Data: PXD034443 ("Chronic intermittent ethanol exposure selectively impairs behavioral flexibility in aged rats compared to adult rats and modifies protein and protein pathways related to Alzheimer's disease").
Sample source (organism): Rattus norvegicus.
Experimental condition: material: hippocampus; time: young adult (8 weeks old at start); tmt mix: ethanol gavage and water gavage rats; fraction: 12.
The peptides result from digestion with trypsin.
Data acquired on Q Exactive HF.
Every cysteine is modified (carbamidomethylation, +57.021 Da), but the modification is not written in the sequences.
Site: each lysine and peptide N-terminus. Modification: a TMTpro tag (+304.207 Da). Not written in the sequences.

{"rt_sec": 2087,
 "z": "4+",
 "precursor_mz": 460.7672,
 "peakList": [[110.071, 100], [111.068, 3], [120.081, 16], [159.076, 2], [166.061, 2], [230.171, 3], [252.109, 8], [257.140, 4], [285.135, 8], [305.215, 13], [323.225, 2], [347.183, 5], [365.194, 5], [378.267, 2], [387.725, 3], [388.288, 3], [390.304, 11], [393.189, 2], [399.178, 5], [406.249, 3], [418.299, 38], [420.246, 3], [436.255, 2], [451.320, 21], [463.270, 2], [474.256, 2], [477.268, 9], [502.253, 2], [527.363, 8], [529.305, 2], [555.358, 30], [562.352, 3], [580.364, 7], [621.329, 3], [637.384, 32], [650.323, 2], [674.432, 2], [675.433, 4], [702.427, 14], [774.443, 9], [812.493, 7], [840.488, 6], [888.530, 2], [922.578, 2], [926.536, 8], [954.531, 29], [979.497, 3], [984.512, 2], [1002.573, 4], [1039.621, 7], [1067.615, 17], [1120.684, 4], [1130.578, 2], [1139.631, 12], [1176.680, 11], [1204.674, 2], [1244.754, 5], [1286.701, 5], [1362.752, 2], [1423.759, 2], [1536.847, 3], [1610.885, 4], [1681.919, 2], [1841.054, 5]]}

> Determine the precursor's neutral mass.
With 1.00728 as the proton mass, (m/z − 1.00728) × 4 = 1839.040 Da.

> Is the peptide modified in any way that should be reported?
The answer is no.

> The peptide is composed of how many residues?
Length: 10 residues.

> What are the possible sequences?
IHFHNLHGEK
Confidence: almost certain, 99%

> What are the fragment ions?
110.07 = immonium H, 120.08 = immonium F, 252.11 = int(HN), 257.14 = int(HF-CO), 285.14 = int(HF), 305.22 = whole tag, 365.19 = int(HNL), 387.73 = y4²⁺, 390.30 = a1, 399.18 = int(FHN), 418.30 = b1, 420.25 = b4²⁺, 451.32 = y1, 477.27 = b5²⁺, 502.25 = int(HNLH), 527.36 = a2, 555.36 = b2, 562.35 = y2-H2O, 580.36 = y2, 637.38 = y3, 674.43 = a3, 702.43 = b3, 774.44 = y4

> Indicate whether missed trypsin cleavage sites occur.
No, none.

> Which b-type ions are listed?
b1, b2, b3, b4 and b5.

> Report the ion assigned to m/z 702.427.
Ion b3 is the peak at m/z 702.427: the first 3 residues (IHF), charge 1+.